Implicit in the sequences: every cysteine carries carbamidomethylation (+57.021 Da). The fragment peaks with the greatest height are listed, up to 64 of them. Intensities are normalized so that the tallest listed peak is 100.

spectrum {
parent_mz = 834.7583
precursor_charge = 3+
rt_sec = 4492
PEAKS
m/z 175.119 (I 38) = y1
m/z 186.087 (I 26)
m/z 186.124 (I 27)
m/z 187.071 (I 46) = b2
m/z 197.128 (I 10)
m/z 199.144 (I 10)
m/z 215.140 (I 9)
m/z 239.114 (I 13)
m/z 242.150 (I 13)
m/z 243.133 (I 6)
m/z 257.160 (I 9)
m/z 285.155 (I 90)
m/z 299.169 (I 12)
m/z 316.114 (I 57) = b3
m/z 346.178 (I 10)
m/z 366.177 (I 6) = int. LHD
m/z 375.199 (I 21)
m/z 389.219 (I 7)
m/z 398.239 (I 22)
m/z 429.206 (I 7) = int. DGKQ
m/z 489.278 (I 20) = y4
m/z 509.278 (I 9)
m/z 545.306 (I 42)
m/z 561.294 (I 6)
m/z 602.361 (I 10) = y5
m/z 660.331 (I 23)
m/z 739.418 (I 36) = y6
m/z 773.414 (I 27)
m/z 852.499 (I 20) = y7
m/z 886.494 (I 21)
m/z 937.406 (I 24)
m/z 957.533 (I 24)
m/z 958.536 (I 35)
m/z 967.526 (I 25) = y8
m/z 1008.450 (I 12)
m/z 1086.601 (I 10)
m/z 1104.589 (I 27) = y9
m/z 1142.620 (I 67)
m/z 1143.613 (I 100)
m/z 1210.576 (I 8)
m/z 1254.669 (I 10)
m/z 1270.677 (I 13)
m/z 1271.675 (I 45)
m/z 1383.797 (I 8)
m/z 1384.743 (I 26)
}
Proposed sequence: DAEIDGKQAEDLLHDIHITVNR, 90%
Chemical formula: C106H172N32O38
Calculated monoisotopic mass: 2501.2510 Da
Explained intensity: 27%
Cleavages seen: 9 of 21
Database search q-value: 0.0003
Precursor neutral mass: 2501.253 Da
Looks chimeric with: VGQLQGQALLDGLAER/2 at m/z 834.46, with b3 (285.155) | y3 (375.199) | b4 (398.239) | y5 (545.306) | y6 (660.331) | y7 (773.414) | y8 (886.494) | y9 (957.533) | y11 (1142.620) | y12 (1270.677)

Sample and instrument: Source species: Microbacterium sp. Sample conditions: strain: HG3. Digestion enzyme: trypsin. Analysis was carried out on Q Exactive HF.